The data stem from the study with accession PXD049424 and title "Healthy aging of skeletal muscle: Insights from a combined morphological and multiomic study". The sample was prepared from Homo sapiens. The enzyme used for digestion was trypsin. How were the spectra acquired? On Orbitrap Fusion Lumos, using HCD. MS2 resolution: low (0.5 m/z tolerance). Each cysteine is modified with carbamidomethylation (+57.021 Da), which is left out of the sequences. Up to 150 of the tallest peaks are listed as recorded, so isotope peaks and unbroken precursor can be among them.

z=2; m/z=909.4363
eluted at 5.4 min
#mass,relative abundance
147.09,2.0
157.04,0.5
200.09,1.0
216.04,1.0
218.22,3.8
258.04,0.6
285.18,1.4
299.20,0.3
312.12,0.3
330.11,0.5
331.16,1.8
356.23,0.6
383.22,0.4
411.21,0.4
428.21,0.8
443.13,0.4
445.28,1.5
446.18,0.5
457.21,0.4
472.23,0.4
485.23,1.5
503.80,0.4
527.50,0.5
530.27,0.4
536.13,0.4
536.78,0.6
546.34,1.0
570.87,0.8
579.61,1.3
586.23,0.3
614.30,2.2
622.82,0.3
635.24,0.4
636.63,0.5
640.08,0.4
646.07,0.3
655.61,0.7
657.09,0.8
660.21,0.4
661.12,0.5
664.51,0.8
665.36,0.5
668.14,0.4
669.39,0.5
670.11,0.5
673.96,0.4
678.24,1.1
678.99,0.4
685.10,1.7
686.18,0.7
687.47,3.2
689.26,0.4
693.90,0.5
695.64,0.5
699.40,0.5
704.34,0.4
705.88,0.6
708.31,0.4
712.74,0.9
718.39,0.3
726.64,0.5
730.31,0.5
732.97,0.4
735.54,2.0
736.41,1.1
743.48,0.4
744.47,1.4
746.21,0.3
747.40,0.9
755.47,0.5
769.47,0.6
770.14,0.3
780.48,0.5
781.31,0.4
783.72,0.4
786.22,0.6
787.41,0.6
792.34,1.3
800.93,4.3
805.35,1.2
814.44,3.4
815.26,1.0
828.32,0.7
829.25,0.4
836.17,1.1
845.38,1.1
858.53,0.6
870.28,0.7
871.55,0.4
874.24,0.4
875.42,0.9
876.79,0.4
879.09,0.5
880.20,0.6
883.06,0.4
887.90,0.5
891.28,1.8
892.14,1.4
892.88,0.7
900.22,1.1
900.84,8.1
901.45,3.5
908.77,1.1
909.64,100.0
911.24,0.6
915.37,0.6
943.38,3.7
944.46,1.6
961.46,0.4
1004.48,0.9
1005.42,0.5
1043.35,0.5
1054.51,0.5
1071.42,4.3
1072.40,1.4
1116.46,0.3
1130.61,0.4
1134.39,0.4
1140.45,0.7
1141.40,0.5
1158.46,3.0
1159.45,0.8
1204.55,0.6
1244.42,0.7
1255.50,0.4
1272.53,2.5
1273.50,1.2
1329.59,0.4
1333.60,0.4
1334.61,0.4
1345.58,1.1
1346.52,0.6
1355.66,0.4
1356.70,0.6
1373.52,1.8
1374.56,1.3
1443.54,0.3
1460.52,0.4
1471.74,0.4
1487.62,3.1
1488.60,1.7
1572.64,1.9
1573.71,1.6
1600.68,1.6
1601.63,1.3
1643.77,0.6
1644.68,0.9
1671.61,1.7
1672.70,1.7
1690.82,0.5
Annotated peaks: b9 (1071.42) | b14(2+) (800.93) | y2 (218.22) | b8 (943.38) | b7 (814.44) | b12(2+) (687.47) | b13 (1487.62) | b10 (1158.46) | b11 (1272.53) | b5 (614.30) | y1 (147.09) | y3 (331.16) | b12 (1373.52) | b13 M+1 (1488.60) | b15 M+1 (1672.70) | b15 (1671.61) | b8 M+1 (944.46) | b14 (1600.68) | y4 (445.28) | b4 (485.23) | b9 M+1 (1072.40) | b13(2+) (744.47) | b2 (285.18) | b14 M+1 (1601.63) | b12 M+1 (1374.56) | b11 M+1 (1273.50) | prec-18(2+) (900.22) | a12 (1345.58) | b7 M+1 (815.26) | y5 (546.34) | y2-18 (200.09) | y9 (1004.48) | y15-17 (1644.68) | y8 (875.42) | y7 (747.40) | b10 M+1 (1159.45) | y4-17 (428.21) | b10-18 (1140.45) | b3 (356.23) | a8 (915.37) | y11 (1204.55) | y4 M+1 (446.18) | b9-17 (1054.51) | y7-17 (730.31) | y9 M+1 (1005.42) | b11-17 (1255.50) | y6 (660.21) | a4 (457.21) | y12 (1333.60) | y12 M+1 (1334.61) | y10-17 (1116.46) | a5 (586.23)
Candidates:
1) RQAEEAEEQSNTNLAK 99%
Molecular formula: C72H120N24O31
Calculated mass: 1816.8551 Da
Cleavages seen: 13 of 15
Source protein: Myosin-2 (MYH2, Q9UKX2)
Residues: 1886-1901
Observed mass: 1816.858 Da
Order not fixed by the main ion series: R1-Q2, A6-E7